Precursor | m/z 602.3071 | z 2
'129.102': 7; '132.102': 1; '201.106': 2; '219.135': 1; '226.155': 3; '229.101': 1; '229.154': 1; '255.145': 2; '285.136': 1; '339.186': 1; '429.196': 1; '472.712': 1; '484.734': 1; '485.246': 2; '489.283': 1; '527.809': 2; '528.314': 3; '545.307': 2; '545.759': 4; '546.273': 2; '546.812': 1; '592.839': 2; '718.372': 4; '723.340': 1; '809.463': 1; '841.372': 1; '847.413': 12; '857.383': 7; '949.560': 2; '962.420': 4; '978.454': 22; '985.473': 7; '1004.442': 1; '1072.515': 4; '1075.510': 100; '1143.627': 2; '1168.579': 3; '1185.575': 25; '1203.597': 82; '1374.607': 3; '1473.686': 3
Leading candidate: KPMEDRIDSL
Conf.: 0.99
Other candidates: nothing close
Theoretical neutral mass: 1202.5965 Da
Precursor mass error: +2.6 ppm
Explained intensity: 74%
Bond coverage: 6 of 9
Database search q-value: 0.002
Protein: Mediator of RNA polymerase II transcription subunit 13 (MED13, Q9UHV7)
Location: 573-582
Taxon: Homo sapiens
Residues the ladder does not order: D5-D8
Fragment ions: 132.102 = y1 | 201.106 = int. PM-CO | 219.135 = y2 | 226.155 = b2 | 229.101 = int. PM | 339.186 = b3-H2O | 484.734 = b8-NH3^2 | 718.372 = y6 | 847.413 = y7 | 978.454 = y8 | 985.473 = b8 | 1072.515 = b9 | 1075.510 = y9 | 1203.597 = parent

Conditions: Sample species: Homo sapiens. The sample: strain: C1R.B*07:02; material: B-lymphoblastoid cells; genotype: transfected with HLA-B*07:02; treatment: uninfected; extract: HLA class I peptides immunopurified with W6/32 antibody; fraction: pool 5. The analysis was done without digesting the sample with a protease. The mass spectrometer used for acquisition was Q Exactive.